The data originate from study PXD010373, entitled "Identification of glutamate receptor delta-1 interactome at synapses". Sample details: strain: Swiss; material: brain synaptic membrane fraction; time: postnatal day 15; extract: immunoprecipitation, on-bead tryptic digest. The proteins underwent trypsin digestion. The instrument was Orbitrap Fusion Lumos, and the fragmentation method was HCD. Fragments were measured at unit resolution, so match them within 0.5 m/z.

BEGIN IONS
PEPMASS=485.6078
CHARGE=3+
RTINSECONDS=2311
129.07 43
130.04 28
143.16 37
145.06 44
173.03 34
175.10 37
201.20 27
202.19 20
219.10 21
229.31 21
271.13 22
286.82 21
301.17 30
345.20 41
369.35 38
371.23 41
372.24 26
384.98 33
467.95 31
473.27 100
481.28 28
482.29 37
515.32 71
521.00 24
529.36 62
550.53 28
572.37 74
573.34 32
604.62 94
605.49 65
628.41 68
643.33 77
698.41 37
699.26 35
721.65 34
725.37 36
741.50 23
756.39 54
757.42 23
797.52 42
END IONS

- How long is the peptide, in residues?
  14 amino acid residues.

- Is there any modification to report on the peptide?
  None.

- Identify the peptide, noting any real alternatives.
  LGNQNTALAVQAVR (confidence 99%)

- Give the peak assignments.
    175.10 y1
  286.82 y5++
  345.20 y3
  473.27 y4
  572.37 y5
  573.34 y5 13C
  628.41 b6
  643.33 y6
  756.39 y7
  757.42 y7 13C

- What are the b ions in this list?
  b6.